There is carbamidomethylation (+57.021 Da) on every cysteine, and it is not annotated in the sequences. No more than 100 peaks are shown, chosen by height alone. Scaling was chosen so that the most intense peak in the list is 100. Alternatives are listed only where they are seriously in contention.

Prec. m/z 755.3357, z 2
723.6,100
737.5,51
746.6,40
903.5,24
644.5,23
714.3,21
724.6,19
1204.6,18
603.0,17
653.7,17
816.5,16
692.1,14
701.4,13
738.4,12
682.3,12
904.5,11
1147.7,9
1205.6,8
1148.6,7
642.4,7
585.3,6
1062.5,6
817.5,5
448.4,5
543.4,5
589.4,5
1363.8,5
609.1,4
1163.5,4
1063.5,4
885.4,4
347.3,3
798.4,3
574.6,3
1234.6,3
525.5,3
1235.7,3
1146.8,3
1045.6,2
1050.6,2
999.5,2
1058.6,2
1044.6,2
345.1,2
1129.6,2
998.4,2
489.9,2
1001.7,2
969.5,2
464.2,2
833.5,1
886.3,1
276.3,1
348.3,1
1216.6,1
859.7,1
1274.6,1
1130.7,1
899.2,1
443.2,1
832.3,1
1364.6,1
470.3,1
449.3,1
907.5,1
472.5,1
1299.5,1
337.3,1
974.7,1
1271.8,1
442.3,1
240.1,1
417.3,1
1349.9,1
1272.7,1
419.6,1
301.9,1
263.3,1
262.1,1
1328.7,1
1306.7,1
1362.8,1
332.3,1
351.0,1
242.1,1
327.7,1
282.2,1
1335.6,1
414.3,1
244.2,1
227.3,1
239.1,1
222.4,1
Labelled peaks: 347.3 y3, 448.4 y4, 585.3 y5, 642.4 y6, 816.5 y8, 903.5 y9, 1050.6 y10, 1147.7 y11, 574.6 y11++, 1204.6 y12, 603.0 y12++, 653.7 y13++, 1062.5 b11, 1163.5 b12, 1234.6 b13, 1363.8 b14, 798.4 y8-H2O, 885.4 y9-H2O, 1129.6 y11-H2O, 644.5 y13-H2O++, 345.1 b4-H2O, 589.4 b6-H2O, 1044.6 b11-H2O, 682.3 y14++ or b14++, 746.6 prec-H2O++, 449.3 y4 13C, 817.5 y8 13C, 886.3 y9-H2O 13C, 904.5 y9 13C, 1063.5 b11 13C, 1130.7 y11-H2O 13C, 1148.6 y11 13C, 1205.6 y12 13C, 1235.7 b13 13C
Putative peptide: M[+15.9949]GTGPFSSSGHTAEK (0.99)
Modified residues: oxidation on M1
Molecular formula: C62H96N18O24S
Error: +0.2 ppm
Intensity explained: 49%
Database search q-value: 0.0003
Protein: Histone-lysine N-methyltransferase 2D (KMT2D, O14686)
Location: 3168-3182
Measured neutral mass: 1508.657 Da
Order not fixed by the main ion series: M1-G2

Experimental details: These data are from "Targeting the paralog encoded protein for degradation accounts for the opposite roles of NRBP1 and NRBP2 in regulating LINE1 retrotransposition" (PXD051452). The sample material stems from Homo sapiens. Sample conditions: strain: MCF-7; material: cells; extract: immunoprecipitate, in-gel trypsin digest. Enzyme: trypsin. Fragment m/z values are accurate only to about 0.5.